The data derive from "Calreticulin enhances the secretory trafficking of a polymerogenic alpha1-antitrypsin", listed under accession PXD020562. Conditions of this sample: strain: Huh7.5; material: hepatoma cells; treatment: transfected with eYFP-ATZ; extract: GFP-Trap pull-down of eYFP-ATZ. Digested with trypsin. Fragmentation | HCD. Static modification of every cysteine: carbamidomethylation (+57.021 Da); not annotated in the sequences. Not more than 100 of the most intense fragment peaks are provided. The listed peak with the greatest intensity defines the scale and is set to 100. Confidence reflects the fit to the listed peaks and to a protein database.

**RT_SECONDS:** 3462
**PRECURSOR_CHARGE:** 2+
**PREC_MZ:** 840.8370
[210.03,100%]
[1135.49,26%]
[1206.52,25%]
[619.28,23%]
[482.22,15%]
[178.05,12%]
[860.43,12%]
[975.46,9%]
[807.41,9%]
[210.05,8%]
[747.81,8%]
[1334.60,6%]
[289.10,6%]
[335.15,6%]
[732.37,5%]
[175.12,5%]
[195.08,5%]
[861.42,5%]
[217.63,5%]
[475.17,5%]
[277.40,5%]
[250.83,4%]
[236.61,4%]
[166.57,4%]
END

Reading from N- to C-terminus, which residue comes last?
Arginine, i.e. R.

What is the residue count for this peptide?
A total of 13 residues.

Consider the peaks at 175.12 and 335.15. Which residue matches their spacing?
The gap equals 160.03 and corresponds to cysteine (C) with carbamidomethylation, which has a residue mass of 160.03.

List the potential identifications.
GECQACDQLHFCR
Assignment confidence: 0.99

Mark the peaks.
175.12 y1 | 289.10 internal CQ | 335.15 y2 | 475.17 b4 | 482.22 y3 | 619.28 y4 | 732.37 y5 | 747.81 y11^2+ | 860.43 y6 | 975.46 y7 | 1135.49 y8 | 1206.52 y9 | 1334.60 y10